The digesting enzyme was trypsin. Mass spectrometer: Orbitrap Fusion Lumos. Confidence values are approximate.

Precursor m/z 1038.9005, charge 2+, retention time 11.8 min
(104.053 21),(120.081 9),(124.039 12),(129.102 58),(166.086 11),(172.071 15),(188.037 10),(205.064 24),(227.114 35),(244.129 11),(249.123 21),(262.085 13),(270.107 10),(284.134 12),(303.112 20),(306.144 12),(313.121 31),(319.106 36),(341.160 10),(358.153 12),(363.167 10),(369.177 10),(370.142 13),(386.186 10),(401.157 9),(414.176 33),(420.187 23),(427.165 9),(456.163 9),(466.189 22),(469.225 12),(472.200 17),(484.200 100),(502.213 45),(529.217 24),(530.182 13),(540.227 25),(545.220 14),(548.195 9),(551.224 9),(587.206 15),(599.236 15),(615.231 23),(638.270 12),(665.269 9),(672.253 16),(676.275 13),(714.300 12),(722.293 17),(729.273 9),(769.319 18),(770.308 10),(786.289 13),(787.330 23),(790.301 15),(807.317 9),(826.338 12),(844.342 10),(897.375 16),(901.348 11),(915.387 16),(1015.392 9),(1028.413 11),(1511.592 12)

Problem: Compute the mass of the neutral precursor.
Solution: 2075.786 Da = 2 × (m/z − 1.00728).

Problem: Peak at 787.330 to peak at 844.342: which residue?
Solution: For a gap of 57.012, the match is glycine (G), with residue mass 57.021.

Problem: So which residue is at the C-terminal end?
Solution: Residue: phenylalanine (F).

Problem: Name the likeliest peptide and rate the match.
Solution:
#1 EEKDPGMGAMGGMGGGMGGGM[+15.9949]F (confidence 99%)

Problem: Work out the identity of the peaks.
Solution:
484.200	b4-H2O
502.213	b4
319.106	internal GGGM[+15.9949]
313.121	y2
205.064	internal GM[+15.9949]
615.231	y6
420.187	y5-CH4SO
787.330	b7
104.053	immonium M
249.123	y2-CH4SO
303.112	internal GGMG
769.319	b7-H2O
722.293	y9-CH4SO
897.375	b9-H2O
672.253	y7
915.387	b9
172.071	internal GGG
545.220	internal PGMGAM
786.289	y9
370.142	y3
262.085	internal GGM[+15.9949]
826.338	b8-H2O
306.144	y3-CH4SO
1511.592	y18-CH4SO
901.348	y20-NH3 2+
244.129	internal KD
166.086	y1
1028.413	b10-H2O
844.342	b8
770.308	b7-NH3
369.177	b3-H2O
270.107	internal DPG
363.167	y4-CH4SO
427.165	y4
120.081	immonium F
729.273	y8
551.224	y6-CH4SO
665.269	y8-CH4SO